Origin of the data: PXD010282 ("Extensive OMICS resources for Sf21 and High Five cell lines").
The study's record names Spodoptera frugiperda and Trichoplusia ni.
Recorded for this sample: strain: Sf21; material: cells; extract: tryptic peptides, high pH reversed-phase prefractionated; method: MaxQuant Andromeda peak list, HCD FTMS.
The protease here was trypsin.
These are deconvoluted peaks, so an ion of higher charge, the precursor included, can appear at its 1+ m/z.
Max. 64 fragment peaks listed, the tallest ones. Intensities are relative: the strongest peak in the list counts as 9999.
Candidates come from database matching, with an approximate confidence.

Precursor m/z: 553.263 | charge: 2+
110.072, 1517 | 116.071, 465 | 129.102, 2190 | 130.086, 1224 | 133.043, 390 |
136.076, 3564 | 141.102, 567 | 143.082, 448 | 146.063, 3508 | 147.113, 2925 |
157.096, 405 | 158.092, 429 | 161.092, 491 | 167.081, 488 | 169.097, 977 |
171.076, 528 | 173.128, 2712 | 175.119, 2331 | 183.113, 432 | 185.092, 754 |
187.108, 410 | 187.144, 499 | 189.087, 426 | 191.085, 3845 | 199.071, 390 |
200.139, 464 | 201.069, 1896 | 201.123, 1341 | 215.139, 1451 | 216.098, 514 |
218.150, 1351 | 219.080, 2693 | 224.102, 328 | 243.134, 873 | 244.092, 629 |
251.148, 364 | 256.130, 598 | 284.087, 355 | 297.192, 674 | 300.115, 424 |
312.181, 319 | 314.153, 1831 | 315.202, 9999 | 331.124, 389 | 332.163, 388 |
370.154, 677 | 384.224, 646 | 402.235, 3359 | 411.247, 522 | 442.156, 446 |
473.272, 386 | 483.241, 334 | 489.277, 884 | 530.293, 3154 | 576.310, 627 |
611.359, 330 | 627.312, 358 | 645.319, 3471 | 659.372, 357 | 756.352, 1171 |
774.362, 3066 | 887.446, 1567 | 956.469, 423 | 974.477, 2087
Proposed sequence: MSLEDGASPAK (prob. 0.99)
Modified residues: none | Formula: C45H76N12O18S | Calculated monoisotopic mass: 1104.5121 Da | Explained intensity: 70% | Bonds covered: 10 of 10 | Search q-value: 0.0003 | Order not fixed by the main ion series: none
Fragment assignments: 129.102 (y1-H2O), 130.086 (y1-NH3), 141.102 (PA-CO internal), 147.113 (y1), 157.096 (SP-CO internal), 167.081 (SP-H2O internal), 169.097 (PA internal), 185.092 (SP internal), 191.085 (a2), 200.139 (y2-H2O), 201.069 (b2-H2O), 201.123 (y2-NH3), 215.139 (LE-CO internal), 216.098 (GAS internal), 218.150 (y2), 219.080 (b2), 243.134 (LE internal), 244.092 (DGA internal), 256.130 (ASP internal), 297.192 (y3-H2O), 314.153 (b3-H2O), 315.202 (y3), 331.124 (DGAS internal), 332.163 (b3), 384.224 (y4-H2O), 402.235 (y4), 473.272 (y5), 530.293 (y6), 627.312 (y7-H2O), 645.319 (y7), 756.352 (y8-H2O), 774.362 (y8), 887.446 (y9), 956.469 (y10-H2O), 974.477 (y10)